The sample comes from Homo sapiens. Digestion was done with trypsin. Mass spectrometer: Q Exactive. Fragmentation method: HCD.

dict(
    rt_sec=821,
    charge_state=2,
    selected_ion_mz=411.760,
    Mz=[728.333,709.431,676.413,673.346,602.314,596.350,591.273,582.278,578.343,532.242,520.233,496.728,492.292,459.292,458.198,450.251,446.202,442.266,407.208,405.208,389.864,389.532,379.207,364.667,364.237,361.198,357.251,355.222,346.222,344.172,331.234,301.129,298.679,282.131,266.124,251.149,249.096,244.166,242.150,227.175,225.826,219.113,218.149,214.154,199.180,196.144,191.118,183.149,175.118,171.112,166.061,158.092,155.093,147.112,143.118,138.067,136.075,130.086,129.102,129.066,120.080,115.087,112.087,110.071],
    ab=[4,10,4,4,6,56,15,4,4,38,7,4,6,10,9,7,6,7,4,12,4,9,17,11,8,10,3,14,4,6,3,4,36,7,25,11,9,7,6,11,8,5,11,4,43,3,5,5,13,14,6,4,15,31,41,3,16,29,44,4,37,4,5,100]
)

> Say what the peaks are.
- y1, 147.112
- y2, 218.149
- y3, 331.234
- y4, 459.292
- y5, 596.350
- y5^2, 298.679
- y6, 709.431
- y6^2, 355.222
- b2, 227.175
- b3, 364.237
- b4, 492.292
- b6, 676.413
- y1-H2O, 129.102
- y1-NH3, 130.086
- y4-NH3, 442.266
- b3-H2O, 346.222
- a2, 199.180
- QL-CO internal, 214.154
- QL internal, 242.150
- IH internal, 251.149
- HQ internal, 266.124
- IHQ internal, 379.207
- imm H, 110.071

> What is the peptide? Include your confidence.
IIHQLAK - high

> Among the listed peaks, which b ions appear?
b2, b3, b4 and b6.

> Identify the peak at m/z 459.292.
The peak at m/z 459.292 comes from y4, that is, the last 4 residues (QLAK), charge 1+.

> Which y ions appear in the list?
y1, y2, y3, y4, y5 and y6.

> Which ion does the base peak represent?
The ion imm H gives the peak at m/z 110.071; it corresponds to the immonium ion of histidine.